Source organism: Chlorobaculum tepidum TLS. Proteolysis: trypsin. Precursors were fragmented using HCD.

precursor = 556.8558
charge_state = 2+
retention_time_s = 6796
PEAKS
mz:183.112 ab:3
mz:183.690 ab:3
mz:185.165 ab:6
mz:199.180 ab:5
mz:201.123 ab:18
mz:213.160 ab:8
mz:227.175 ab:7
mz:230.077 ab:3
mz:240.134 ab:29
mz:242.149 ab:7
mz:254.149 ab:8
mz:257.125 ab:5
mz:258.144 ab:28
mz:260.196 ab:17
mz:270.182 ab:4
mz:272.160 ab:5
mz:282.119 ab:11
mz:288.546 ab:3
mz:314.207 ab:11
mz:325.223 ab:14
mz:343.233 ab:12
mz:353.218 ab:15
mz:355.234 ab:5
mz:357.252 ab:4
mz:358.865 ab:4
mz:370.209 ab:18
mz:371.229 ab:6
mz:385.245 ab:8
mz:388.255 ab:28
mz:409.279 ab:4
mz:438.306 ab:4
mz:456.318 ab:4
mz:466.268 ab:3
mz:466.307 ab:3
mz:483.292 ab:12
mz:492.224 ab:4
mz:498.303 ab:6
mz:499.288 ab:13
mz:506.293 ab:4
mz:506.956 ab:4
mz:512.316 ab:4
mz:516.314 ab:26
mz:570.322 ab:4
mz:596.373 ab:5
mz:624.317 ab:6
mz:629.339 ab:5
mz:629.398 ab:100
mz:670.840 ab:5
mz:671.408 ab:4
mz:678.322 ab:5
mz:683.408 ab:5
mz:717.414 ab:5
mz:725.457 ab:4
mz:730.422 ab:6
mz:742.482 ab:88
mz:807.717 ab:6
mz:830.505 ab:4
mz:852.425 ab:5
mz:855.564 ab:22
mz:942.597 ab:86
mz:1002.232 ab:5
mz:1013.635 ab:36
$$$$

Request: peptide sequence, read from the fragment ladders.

With a charge of 2+, the precursor at m/z 556.8558 amounts to 1111.697 Da as a neutral molecule.

y ladder (C-terminus first), start = water + proton (19.018):
y2 260.196: +241.178 = perhaps K + L/I (order unknown)
y? 388.255: +128.059 = perhaps Q, or A + G (order unknown)
y? 516.314: +128.059 = Q
y? 629.398: +113.084 = L/I
y? 742.482: +113.084 = L/I
y? 855.564: +113.082 = L/I
y? 942.597: +87.033 = S
y? 1013.635: +71.038 = A
Difference between MH+ and the last y ion: 99.07 = V

b ions in order from the N-terminus, measured from a proton (1.007):
b? 258.144: +257.137 = perhaps E + K, or R + T (order unknown)
b? 371.229: +113.085 = L/I
b? 725.457: +354.228 = a gap (residues unknown)

Putting the steps together: VASLLLQ[gap 128.059][gap 241.178]. This is not a full sequence. L = Leu or Ile.

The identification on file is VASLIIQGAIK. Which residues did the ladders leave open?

- GA: calculated 128.059, observed 128.059
- IK: calculated 241.179, observed 241.178
Its calculated mass is 1111.696 Da, and the precursor gives 1111.697.

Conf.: very strong
Matched peaks:
y2	260.196
y4	388.255
y5	516.314
y6	629.398
y7	742.482
y8	855.564
y9	942.597
y10	1013.635
b3	258.144
b4	371.229
b7	725.457
y3-NH3	314.207
y5-NH3	499.288
b3-H2O	240.134
b4-H2O	353.218
b5-H2O	466.307
a4	343.233
int(SL-H2O)	183.112
int(LI-CO)	199.180
int(SL)	201.123
int(LI)	227.175
int(IQ)	242.149
int(ASL-H2O)	254.149
int(QGA)	257.125
int(ASL)	272.160
int(IIQ)	355.234
int(IQGA)	370.209
int(ASLI)	385.245